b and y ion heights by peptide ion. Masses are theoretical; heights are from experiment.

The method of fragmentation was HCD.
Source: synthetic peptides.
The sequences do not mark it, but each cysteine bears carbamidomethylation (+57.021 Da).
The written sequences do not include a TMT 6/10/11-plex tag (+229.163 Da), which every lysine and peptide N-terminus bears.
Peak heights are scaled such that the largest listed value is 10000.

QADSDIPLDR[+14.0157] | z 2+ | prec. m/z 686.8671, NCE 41
189.135   10000 <y1+>
746.352   8901 <b5+>
627.382   5298 <y5+>
358.229   3101 <b1+>
544.293   2600 <b3+>
514.298   2100 <y4+>
859.436   1600 <b6+>
829.441   1400 <y7+>
429.266   1000 <b2+>
631.325   500 <b4+>
1015.505   500 <y9+>
304.162   400 <y2+>
944.468   300 <y8+>
1184.600   200 <b9+>
417.246   100 <y3+>
742.409   100 <y6+>
956.489   100 <b7+>

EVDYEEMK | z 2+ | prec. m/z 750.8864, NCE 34
573.308   10000 <b3+>
928.465   7300 <y5+>
359.213   4399 <b1+>
376.276   4299 <y1+>
994.457   3701 <b6+>
1043.492   3701 <y6+>
865.414   3301 <b5+>
507.316   2700 <y2+>
458.281   2600 <b2+>
636.359   2600 <y3+>
1142.560   2400 <y7+>
1125.497   1500 <b7+>
765.401   1300 <y4+>

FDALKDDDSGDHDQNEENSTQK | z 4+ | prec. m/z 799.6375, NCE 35
819.407   10000 <b11++>
376.276   7100 <y1+>
630.635   4900 <b13+++>
689.866   4700 <b8++>
504.334   3999 <y2+>
692.414   3799 <y4+>
632.353   3201 <b7++>
806.457   3201 <y5+>
605.382   3000 <y3+>
492.266   2900 <b2+>
574.839   2400 <b6++>
935.500   2000 <y6+>
945.450   2000 <b13++>
673.322   1500 <b14+++>
754.350   1400 <b16+++>
711.339   1300 <y10++>
676.387   1200 <b4+>
761.893   1100 <b10++>
1064.542   1100 <y7+>
887.936   1000 <b12++>
517.326   800 <b5++>
563.303   800 <b3+>
592.293   800 <b12+++>
797.364   800 <b17+++>
377.239   700 <b1+>
733.382   600 <b9++>

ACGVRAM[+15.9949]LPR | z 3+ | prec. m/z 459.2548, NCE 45
518.259   10000 <b3+>
175.119   9702 <y1+>
272.172   5400 <y2+>
387.218   5000 <b5++>
461.238   4900 <b2+>
301.207   4399 <b1+>
617.328   3501 <b4+>
385.256   2400 <y3+>
422.737   2100 <b6++>
603.328   200 <y5+>

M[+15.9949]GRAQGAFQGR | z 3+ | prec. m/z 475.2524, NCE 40
524.276   10000 <y10++>
635.326   5898 <y6+>
175.119   3501 <y1+>
507.267   3000 <y4+>
834.422   2700 <y8+>
578.305   1899 <y5+>
232.140   1700 <y2+>
360.199   1700 <y3+>
763.385   1700 <y7+>
495.765   800 <y9++>
254.137   500 <y4++>
459.245   500 <b7++>
423.726   300 <b6++>
377.206   200 <b1+>
434.227   200 <b2+>
661.365   200 <b4+>
846.445   200 <b6+>
295.668   100 <b3++>
382.196   100 <y7++>
625.319   100 <b10++>

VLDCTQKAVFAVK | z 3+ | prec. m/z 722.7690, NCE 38
376.276   10000 <y1+>
557.350   8101 <b3+>
687.894   8101 <b8++>
805.479   7998 <y10++>
693.450   7700 <y4+>
329.239   7500 <b1+>
737.429   6499 <b9++>
652.376   6299 <b7++>
546.381   5200 <y3+>
475.344   4800 <y2+>
810.963   4299 <b10++>
919.534   3899 <y12++>
846.481   3799 <b11++>
792.518   3601 <y5+>
442.323   3401 <b2+>
863.555   3401 <y6+>
610.910   2400 <y7++>
862.992   2200 <y11++>
896.016   2000 <b12++>
946.487   1801 <b6+>
717.380   1700 <b4+>
818.428   1700 <b5+>
725.463   1400 <y9++>

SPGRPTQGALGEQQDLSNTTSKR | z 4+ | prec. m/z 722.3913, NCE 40
568.335   10000 <y8++>
690.875   8140 <b12++>
876.447   7559 <b15++>
317.202   4768 <b1+>
597.843   4534 <b10++>
626.354   4534 <b11++>
175.119   3721 <y1+>
541.301   3372 <b9++>
754.905   3372 <b13++>
846.939   2325 <y13++>
904.815   2209 <b22+++>
1022.579   2209 <y7+>
314.192   1976 <b4++>
967.511   1628 <y16++>
511.793   1395 <y7++>
625.849   1395 <y9++>
753.907   1395 <y11++>
818.934   1395 <b14++>
857.454   1395 <y22+++>
903.481   1395 <y14++>
471.276   1163 <b3+>
689.878   1163 <y10++>
627.378   1047 <b4+>
935.547   1047 <y6+>
1135.663   1047 <y8+>
505.783   930 <b8++>
1251.701   930 <b11+>
411.256   814 <y5++>
468.277   814 <y6++>
720.457   814 <y4+>
818.429   814 <y12++>
821.504   814 <y5+>
1250.690   814 <y9+>
477.272   698 <b7++>
360.732   581 <y4++>
976.505   581 <b17++>
1033.527   581 <b18++>
932.989   465 <b16++>
939.000   465 <y15++>
1081.595   465 <b9+>
1130.590   465 <y19++>
1380.743   465 <b12+>
266.692   349 <y2++>
310.208   349 <y3++>
460.254   349 <y10+++>
619.409   349 <y3+>
1010.558   349 <b8+>
1378.749   349 <y10+>
413.243   233 <b6++>
532.377   233 <y2+>
1506.807   233 <y11+>
362.719   116 <b5++>
414.255   116 <b2+>